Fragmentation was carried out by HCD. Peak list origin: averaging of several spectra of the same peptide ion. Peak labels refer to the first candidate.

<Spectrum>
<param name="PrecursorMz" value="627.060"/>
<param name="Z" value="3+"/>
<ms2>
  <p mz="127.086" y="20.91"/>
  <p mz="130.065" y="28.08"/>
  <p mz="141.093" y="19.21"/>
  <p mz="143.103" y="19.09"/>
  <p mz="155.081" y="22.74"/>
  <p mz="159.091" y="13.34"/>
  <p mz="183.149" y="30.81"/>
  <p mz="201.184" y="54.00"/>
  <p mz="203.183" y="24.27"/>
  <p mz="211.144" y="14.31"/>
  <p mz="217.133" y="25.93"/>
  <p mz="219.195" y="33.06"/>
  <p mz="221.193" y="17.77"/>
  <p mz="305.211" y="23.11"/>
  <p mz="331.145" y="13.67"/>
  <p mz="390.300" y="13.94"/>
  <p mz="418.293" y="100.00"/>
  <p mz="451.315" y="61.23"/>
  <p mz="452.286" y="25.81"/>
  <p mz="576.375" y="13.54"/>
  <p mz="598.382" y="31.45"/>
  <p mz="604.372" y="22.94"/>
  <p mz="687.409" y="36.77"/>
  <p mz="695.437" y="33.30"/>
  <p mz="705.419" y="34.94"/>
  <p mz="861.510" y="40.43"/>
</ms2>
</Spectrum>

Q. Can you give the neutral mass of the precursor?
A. 1878.158 Da, which is the difference m/z − 1.00728 multiplied by 3.

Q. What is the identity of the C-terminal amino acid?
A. K (lysine).

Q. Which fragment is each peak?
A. 127.086 -> internal-GP-CO; 155.081 -> internal-GP; 159.091 -> immonium W; 183.149 -> internal-PL-CO; 211.144 -> internal-PL; 305.211 -> whole tag; 390.300 -> a1+; 418.293 -> b1+; 451.315 -> y1+; 576.375 -> a2+; 598.382 -> y2+; 604.372 -> b2+; 687.409 -> b3-H2O+; 695.437 -> y3+; 705.419 -> b3+; 861.510 -> b5+

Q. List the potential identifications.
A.
1) [iTRAQ8plex]-IWTVGPLLPFK[iTRAQ8plex] | very strong

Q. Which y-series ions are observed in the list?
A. y1, y2 and y3.